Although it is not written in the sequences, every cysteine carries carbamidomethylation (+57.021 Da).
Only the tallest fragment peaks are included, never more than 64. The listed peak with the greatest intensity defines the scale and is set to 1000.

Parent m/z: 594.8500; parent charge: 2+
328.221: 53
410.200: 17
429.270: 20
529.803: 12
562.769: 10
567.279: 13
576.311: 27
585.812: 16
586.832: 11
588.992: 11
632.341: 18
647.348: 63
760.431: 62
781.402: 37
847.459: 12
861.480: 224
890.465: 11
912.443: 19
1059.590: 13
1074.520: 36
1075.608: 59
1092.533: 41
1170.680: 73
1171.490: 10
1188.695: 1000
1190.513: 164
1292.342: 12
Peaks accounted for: {"y5+": 576.311, "y6+ +A": 647.348, "y7+ +L": 760.431, "y8+ +T": 861.480, "y9+ +K(hib)": 1075.608, "b2+ +IK(hib)": 328.221, "b3+ +T": 429.270, "y9-NH3++": 529.803, "parent+": 1188.695}
Sequence: IK(hib)TLATQATR
Posterior probability: 0.90
Calculated monoisotopic mass: 1187.6874 Da
Cleavages seen: 5 of 9
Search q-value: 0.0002
Residues whose order the peaks leave open: T6-R10

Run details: Taxon: Mus musculus. Conditions of this sample: material: kidney. The protein sample was treated with trypsin for digestion. Measured on timsTOF Pro. Fragment peaks have been charge-reduced to 1+ wherever their charge could be determined.